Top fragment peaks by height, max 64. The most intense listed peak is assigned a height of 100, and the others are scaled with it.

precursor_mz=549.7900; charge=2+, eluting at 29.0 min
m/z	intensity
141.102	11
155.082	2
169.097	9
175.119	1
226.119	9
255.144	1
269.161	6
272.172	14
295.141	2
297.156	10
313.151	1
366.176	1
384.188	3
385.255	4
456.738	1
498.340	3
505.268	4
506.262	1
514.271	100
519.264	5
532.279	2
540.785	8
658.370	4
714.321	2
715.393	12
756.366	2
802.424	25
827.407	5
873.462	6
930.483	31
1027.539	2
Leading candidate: APGASGC(+57.02)LLPR (confidence 0.99)
Chemical formula: C46H79N15O14S | Mass error: +0.3 ppm | Intensity explained: 96% | Backbone bonds with an ion: 10 of 10
Peak annotations: 514.271 is y10(2+); 930.483 is y9; 802.424 is y7; 272.172 is y2; 715.393 is y6; 141.102 is a2; 297.156 is b4; 226.119 is b3; 169.097 is b2; 540.785 is prec-H2O(2+); 269.161 is a4; 873.462 is y8; 827.407 is b9; 385.255 is y3; 658.370 is y5; 505.268 is y10-H2O(2+); 384.188 is b5; 498.340 is y4; 1027.539 is y10; 155.082 is internal PG; 714.321 is b8; 366.176 is b5-H2O; 175.119 is y1; 313.151 is internal PGAS; 255.144 is y2-NH3; 456.738 is y9-H2O(2+)

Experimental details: Sample conditions: run type: standard. Fragmentation = HCD. Origin: chemical peptide synthesis.